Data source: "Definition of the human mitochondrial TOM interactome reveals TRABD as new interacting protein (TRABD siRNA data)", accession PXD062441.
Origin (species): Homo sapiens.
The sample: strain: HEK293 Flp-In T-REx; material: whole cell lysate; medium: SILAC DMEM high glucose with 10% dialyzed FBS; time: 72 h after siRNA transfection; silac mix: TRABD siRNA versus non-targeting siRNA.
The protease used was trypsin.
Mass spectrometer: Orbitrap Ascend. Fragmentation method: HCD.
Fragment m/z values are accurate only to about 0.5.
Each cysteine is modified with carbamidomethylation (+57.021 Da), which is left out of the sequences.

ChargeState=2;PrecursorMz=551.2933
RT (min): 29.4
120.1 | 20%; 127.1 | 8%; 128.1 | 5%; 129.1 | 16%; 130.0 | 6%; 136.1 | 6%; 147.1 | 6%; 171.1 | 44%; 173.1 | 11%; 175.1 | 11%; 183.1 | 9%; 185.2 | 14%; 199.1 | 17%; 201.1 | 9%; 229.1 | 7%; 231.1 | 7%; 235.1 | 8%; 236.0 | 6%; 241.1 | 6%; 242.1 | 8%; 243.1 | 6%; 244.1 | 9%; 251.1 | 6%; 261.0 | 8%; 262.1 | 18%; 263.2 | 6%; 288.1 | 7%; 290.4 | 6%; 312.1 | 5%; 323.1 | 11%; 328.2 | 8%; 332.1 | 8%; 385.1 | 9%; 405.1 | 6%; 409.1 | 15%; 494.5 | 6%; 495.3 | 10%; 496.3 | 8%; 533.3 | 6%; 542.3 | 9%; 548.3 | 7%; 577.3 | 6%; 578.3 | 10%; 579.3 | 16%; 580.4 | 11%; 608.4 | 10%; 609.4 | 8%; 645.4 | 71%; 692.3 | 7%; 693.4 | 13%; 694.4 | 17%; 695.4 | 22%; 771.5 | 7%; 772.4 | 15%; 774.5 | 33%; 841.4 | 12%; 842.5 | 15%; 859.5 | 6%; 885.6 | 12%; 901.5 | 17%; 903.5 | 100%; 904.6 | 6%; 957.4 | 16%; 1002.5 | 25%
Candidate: VVEEPYTVR[+10.0083], probability 99%
Modifications: a heavy SILAC label on R9; Error: -1.9 ppm; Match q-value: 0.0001; Precursor neutral mass: 1100.572 Da
Fragment assignments: 136.1 [imm. Y]; 171.1 [a2]; 185.2 [y1]; 199.1 [b2]; 323.1 [y5^2]; 328.2 [b3]; 542.3 [parent-H2O^2]; 548.3 [y4]; 645.4 [y5]; 774.5 [y6]; 903.5 [y7]; 904.6 [y7 iso1]; 1002.5 [y8]